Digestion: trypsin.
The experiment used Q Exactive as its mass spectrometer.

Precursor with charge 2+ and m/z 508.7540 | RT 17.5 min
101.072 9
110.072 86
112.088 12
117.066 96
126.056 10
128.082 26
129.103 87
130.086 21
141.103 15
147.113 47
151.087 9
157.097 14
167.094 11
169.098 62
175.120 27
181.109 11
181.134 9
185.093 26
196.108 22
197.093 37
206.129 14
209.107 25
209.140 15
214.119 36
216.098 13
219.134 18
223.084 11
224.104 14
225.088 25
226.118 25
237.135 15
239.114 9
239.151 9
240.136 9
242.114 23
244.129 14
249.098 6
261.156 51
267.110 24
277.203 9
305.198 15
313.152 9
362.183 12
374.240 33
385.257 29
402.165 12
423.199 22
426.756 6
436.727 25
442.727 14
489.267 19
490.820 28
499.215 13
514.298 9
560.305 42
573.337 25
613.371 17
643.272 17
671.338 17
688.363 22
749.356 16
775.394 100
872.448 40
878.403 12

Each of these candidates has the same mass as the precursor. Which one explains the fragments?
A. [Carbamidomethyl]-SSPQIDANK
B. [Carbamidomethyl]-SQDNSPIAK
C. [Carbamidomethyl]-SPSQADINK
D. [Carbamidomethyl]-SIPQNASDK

Select C ([Carbamidomethyl]-SPSQADINK). b and y ion matches: 6 for A, 3 for B, 11 for C and 3 for D.

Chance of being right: 90%
Fragment annotation:
* 775.39 = y7
* 117.07 = a1
* 129.10 = y1-H2O
* 261.16 = y2
* 147.11 = y1
* 560.31 = y5
* 872.45 = y8
* 214.12 = a2
* 374.24 = y3
* 436.73 = y8++
* 242.11 = b2
* 688.36 = y6
* 130.09 = y1-NH3
* 489.27 = y4
* 671.34 = y6-NH3
* 643.27 = b6
* 224.10 = b2-H2O
* 244.13 = y2-NH3
* 499.22 = int. PSQAD
* 402.17 = int. SQAD
* 101.07 = Imm-Q
* 313.15 = int. PSQ